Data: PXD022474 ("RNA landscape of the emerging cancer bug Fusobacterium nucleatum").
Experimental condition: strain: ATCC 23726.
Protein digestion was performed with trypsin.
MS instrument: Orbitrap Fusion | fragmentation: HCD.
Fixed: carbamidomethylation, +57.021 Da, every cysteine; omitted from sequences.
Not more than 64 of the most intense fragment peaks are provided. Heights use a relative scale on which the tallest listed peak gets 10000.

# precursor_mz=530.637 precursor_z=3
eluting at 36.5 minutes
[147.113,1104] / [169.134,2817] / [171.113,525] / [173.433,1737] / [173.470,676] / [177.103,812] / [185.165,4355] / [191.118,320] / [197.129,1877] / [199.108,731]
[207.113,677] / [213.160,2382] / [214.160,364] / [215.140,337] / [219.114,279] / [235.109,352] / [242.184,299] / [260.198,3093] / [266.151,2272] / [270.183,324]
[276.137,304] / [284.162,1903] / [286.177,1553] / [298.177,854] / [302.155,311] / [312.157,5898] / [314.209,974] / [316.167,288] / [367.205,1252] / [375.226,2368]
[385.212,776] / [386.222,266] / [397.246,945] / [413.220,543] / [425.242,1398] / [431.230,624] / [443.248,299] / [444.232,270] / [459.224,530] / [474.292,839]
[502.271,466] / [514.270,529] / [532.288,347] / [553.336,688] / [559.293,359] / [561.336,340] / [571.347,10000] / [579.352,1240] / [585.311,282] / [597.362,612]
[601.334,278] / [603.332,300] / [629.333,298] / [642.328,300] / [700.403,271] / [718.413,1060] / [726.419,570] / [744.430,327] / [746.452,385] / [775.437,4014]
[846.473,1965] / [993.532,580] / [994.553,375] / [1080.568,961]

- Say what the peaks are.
  - 147.113: y1
- 260.198: y2
- 375.226: y3
- 474.292: y4
- 571.347: y5
- 286.177: y5++
- 718.413: y6
- 775.437: y7
- 846.473: y8
- 993.532: y9
- 1080.568: y10
- 213.160: b2
- 314.209: b3
- 597.362: b6
- 744.430: b7
- 553.336: y5-H2O
- 700.403: y6-H2O
- 579.352: b6-H2O
- 726.419: b7-H2O
- 185.165: a2
- 169.134: int PV-CO
- 171.113: int TP-CO
- 191.118: int FA-CO
- 197.129: int PV
- 199.108: int TP
- 207.113: int SF-CO
- 215.140: int IT
- 219.114: int FA
- 235.109: int SF
- 266.151: int PVS-H2O
- 276.137: int FAG
- 284.162: int PVS
- 298.177: int TPV
- 312.157: int PVD
- 425.242: int PVDL
- 431.230: int PVSF
- 459.224: int FPVD

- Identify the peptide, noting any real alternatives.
  - VITPVSFAGFPVDLK | 0.99

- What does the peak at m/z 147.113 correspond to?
  The ion y1 gives the peak at m/z 147.113; it corresponds to the last residue (K), charge 1+.

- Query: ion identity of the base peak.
  The signal at m/z 571.347 is annotated y5: the last 5 residues (PVDLK), charge 1+.